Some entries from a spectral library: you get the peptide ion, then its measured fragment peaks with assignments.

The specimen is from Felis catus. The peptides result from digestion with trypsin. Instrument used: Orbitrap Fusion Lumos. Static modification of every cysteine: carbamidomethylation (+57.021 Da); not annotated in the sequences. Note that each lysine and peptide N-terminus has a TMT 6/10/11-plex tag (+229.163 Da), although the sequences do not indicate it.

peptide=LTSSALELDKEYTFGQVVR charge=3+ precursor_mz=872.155
101.071 (6) <Imm-Q>
110.071 (6)
120.081 (14) <Imm-F>
136.075 (7) <Imm-Y>
142.097 (4)
148.195 (7)
148.201 (11)
148.215 (4)
158.092 (3) <y1-NH3>
173.150 (5)
175.119 (27) <y1>
175.156 (5)
178.187 (3)
178.199 (5)
178.212 (35)
188.160 (11)
188.566 (4)
198.127 (13)
199.144 (3)
203.391 (3)
212.102 (3)
220.122 (4)
226.119 (4)
230.170 (100) <whole tag>
248.181 (25)
257.161 (6) <y2-NH3>
282.182 (4)
285.156 (4) <internal GQV>
315.259 (16) <a1>
325.383 (3)
336.200 (4)
339.133 (4)
343.254 (28) <b1>
354.182 (9)
373.254 (5) <y3>
376.276 (14)
382.177 (6)
400.278 (4)
402.758 (4)
416.308 (5) <a2>
444.302 (15) <b2>
477.324 (10)
483.317 (4)
531.336 (11) <b3>
551.830 (11)
558.336 (6) <y5>
587.454 (4)
590.370 (4) <a4>
600.354 (4) <b4-H2O>
618.365 (10) <b4>
689.404 (18) <b5>
705.405 (8) <y6>
728.413 (18) <y10^2>
728.914 (34)
729.414 (34)
759.457 (6)
802.486 (7) <b6>
806.449 (7) <y7>
823.471 (7) <b11^2>
823.979 (9) <b11^2 M+1>
842.970 (11)
843.713 (5)
858.152 (4)
866.471 (4) <precursor-NH3^3>
866.821 (9)
905.505 (5)
906.005 (8)
931.529 (15) <b7>
947.531 (6)
956.533 (7)
969.518 (8) <y8>
970.519 (12)
985.486 (4)
1043.563 (5)
1058.579 (4)
1067.085 (5)
1087.084 (13)
1099.048 (7)
1099.566 (7)
1102.654 (10)
1107.596 (4)
1122.104 (9)
1122.607 (24)
1137.109 (7)
1137.606 (18)
1159.639 (11) <b9>
1177.672 (5)
1193.637 (6)
1194.157 (8)
1221.659 (7)
1229.669 (17)
1230.167 (47)
1298.698 (7)
1300.695 (9)
1301.699 (11)
1456.810 (5)
1473.801 (5)
1572.824 (4)
1901.018 (5)
1992.241 (6)
Reliability: 0.99

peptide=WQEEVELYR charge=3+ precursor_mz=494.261
102.055 (46) <Imm-E>
110.071 (6)
112.087 (3) <Imm-R-NH3>
115.087 (5)
116.071 (5)
119.049 (2)
120.081 (2)
136.076 (55) <Imm-Y>
158.093 (14) <y1-NH3>
173.150 (6)
175.119 (55) <y1>
175.157 (4)
176.160 (4)
178.211 (24)
181.098 (3)
183.113 (11)
188.160 (2)
194.632 (3)
195.077 (3)
197.129 (6)
201.124 (11) <internal EV-CO>
206.093 (12)
211.108 (5) <internal EV-H2O>
213.088 (3)
213.102 (7)
215.139 (9) <internal EL-CO>
227.637 (3)
229.119 (17) <internal EV>
229.186 (3)
230.171 (60) <whole tag>
231.098 (3) <internal EE-CO>
236.151 (5)
241.082 (19) <internal EE-H2O>
241.634 (4)
243.134 (5) <internal EL>
247.197 (7)
248.181 (3)
249.160 (10) <internal LY-CO>
250.147 (8)
258.661 (16)
259.093 (4) <internal EE>
277.155 (6) <internal LY>
278.151 (3)
287.192 (7)
294.146 (2)
301.244 (10)
304.219 (7)
312.156 (3)
321.156 (34) <y2-NH3>
326.609 (3)
329.239 (20)
331.245 (14)
338.183 (36) <y2>
340.151 (4)
342.203 (4) <internal VEL>
352.114 (6)
353.155 (3)
376.275 (5)
388.256 (16) <a1>
394.674 (3)
398.222 (2)
405.198 (7)
415.251 (9)
416.250 (50) <b1>
433.277 (29)
434.241 (9) <y3-NH3>
448.233 (3)
451.267 (65) <y3>
464.308 (3)
466.314 (6)
482.259 (2)
492.303 (6)
516.315 (12) <a2>
527.268 (6)
529.357 (3)
544.309 (80) <b2>
561.326 (2)
562.299 (25) <y4-H2O>
564.286 (2)
579.336 (5)
580.310 (100) <y4>
626.826 (3)
628.330 (5)
638.302 (5)
645.356 (28) <a3>
651.282 (3)
656.325 (7) <b3-NH3>
673.352 (80) <b3>
674.294 (3)
679.273 (4)
679.378 (55) <y5>
757.376 (5)
774.399 (26) <a4>
785.369 (10) <b4-NH3>
790.412 (8) <y6-H2O>
802.394 (62) <b4>
808.421 (16) <y6>
901.451 (7)
937.460 (5) <y7>
1030.503 (3) <b6>
Reliability: 0.99

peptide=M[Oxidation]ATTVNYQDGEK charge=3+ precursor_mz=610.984
101.071 (7) <Imm-Q>
102.055 (3) <Imm-E>
110.071 (5)
119.049 (6)
136.076 (99) <Imm-Y>
143.118 (8)
152.071 (4)
167.081 (3)
169.134 (6)
173.129 (5)
176.160 (4)
178.209 (15)
181.098 (9)
187.072 (4) <internal GE>
214.119 (7) <internal VN>
227.067 (6)
230.171 (62) <whole tag>
244.094 (6) <internal QD>
248.182 (5)
250.119 (14) <internal NY-CO>
256.203 (11)
261.087 (6)
262.151 (4)
278.114 (7) <internal NY>
284.197 (3)
284.669 (4)
292.130 (10) <internal YQ>
295.155 (4)
307.663 (12)
310.209 (14)
316.668 (15)
330.193 (4)
343.199 (5)
352.204 (4)
361.211 (5)
367.723 (4)
368.223 (4)
376.277 (78) <y1>
377.182 (4) <internal VNY>
377.207 (12) <b1>
384.245 (7) <b2-CH4SO>
394.212 (11) <y5-H2O^2>
407.158 (3) <internal YQD>
448.243 (9) <b2>
462.290 (4)
481.760 (5)
485.293 (11) <b3-CH4SO>
487.309 (7) <y2-H2O>
505.319 (17) <y2>
513.763 (5)
523.345 (9)
524.307 (4)
531.281 (4) <b3-H2O>
542.315 (6)
544.332 (4) <y3-H2O>
549.292 (22) <b3>
554.272 (9)
554.772 (12)
558.346 (5)
558.823 (5)
560.361 (7)
562.341 (100) <y3>
568.329 (11)
586.341 (25) <b4-CH4SO>
606.313 (7)
609.367 (4)
622.343 (6) <a4>
632.328 (25) <b4-H2O>
650.339 (67) <b4>
657.415 (9)
659.358 (10) <y4-H2O>
660.353 (3)
667.400 (5)
667.859 (7)
677.368 (84) <y4>
685.410 (18) <b5-CH4SO>
702.930 (4)
703.430 (4)
721.413 (8) <a5>
731.398 (8) <b5-H2O>
738.034 (4)
749.408 (26) <b5>
762.047 (15)
771.386 (3)
771.456 (5)
787.418 (6) <y5-H2O>
788.402 (28) <y5-NH3>
799.453 (48) <b6-CH4SO>
805.426 (21) <y5>
818.480 (5)
847.453 (7)
854.400 (4)
863.450 (55) <b6>
933.455 (5)
937.544 (5)
938.545 (6)
968.489 (5) <y6>
1026.520 (5) <b7>
1027.511 (5)
1067.595 (4)
Reliability: 0.99

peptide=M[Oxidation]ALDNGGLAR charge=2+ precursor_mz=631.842
110.072 (1)
158.093 (2) <y1-NH3>
175.119 (6) <y1>
178.209 (2)
229.130 (2) <y2-NH3>
230.171 (6) <whole tag>
260.205 (1)
285.213 (2)
313.208 (2)
384.245 (3) <b2-CH4SO>
392.215 (2)
424.214 (1)
497.330 (2) <b3-CH4SO>
527.294 (2)
564.324 (1)
564.803 (9)
570.302 (2) <y6-NH3>
578.824 (1)
586.331 (1)
587.327 (16) <y6>
590.837 (2)
591.329 (2)
599.842 (100) <precursor-CH4SO^2>
612.357 (10) <b4-CH4SO>
624.330 (2)
676.355 (1) <b4>
702.354 (2) <y7>
726.398 (1) <b5-CH4SO>
756.364 (1)
783.421 (2) <b6-CH4SO>
815.438 (2) <y8>
840.442 (9) <b7-CH4SO>
884.457 (3)
886.475 (7) <y9>
904.440 (2) <b7>
925.531 (2)
941.480 (1)
953.527 (4) <b8-CH4SO>
969.512 (4)
1023.528 (1)
1024.552 (2)
1040.549 (5)
1041.549 (10)
1044.557 (6)
Reliability: 0.99